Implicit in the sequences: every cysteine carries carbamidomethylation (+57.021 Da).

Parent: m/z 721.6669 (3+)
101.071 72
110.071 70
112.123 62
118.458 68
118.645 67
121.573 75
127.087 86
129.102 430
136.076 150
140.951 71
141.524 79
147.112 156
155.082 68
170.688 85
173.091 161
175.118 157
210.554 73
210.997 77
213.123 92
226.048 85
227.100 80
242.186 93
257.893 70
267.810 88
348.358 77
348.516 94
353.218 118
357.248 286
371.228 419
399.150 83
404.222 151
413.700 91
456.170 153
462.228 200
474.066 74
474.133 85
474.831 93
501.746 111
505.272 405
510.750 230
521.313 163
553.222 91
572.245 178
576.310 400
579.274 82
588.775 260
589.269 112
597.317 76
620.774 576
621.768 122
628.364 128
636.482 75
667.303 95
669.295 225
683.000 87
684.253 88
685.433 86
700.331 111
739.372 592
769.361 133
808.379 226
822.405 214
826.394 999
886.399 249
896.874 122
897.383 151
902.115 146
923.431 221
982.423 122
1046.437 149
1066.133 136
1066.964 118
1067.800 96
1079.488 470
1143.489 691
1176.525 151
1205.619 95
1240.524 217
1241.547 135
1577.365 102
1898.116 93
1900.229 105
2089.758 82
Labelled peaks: {"175.118": "y1", "404.222": "y4", "505.272": "y5", "576.310": "y6", "739.372": "y7", "886.399": "y8", "1046.437": "y9", "1143.489": "y10", "572.245": "y10 2+", "1240.524": "y11", "620.774": "y11 2+", "669.295": "y12 2+", "896.874": "y17 2+", "242.186": "b2", "371.228": "b3", "597.317": "b5", "769.361": "b7", "826.394": "b8", "413.700": "b8 2+", "923.431": "b9", "462.228": "b9 2+", "510.750": "b10 2+", "822.405": "y8-CH4SO", "1079.488": "y10-CH4SO", "588.775": "y11-CH4SO 2+", "353.218": "b3-H2O", "808.379": "b8-H2O", "501.746": "b10-H2O 2+", "700.331": "precursor-CH4SO 3+", "127.087": "int(GP-CO)", "155.082": "int(GP)", "173.091": "int(AT)", "227.100": "int(EP)", "399.150": "int(PEGD)", "456.170": "int(PEGDG)", "553.222": "int(PEGDGP)", "136.076": "immonium Y", "897.383": "y17 2+ iso1"}
Potential peptides: {"KLEPEGDGPPPCM[Oxidation]YATASAR": "99%"}
Modifications: oxidation on M13
Molecular formula: C91H143N25O32S2
Explained intensity: 65%
Bonds covered: 14 of 19
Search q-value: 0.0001
Order taken from the database: K1-L2, P4-E5, G6-D7, A17-A19

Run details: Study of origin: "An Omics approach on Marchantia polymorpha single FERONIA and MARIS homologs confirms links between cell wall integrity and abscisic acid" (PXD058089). Sample source (organism): Marchantia polymorpha. Sample conditions: run type: fraction series; material: thallus with rhizoids; pooled conditions: Tak-1, Tak-2, Mpfer-1, Mpmri-1; extract: strong cation exchange fractionation; fraction: SCX fraction 7. Digested with trypsin. Spectra were recorded on Q Exactive Plus using HCD fragmentation.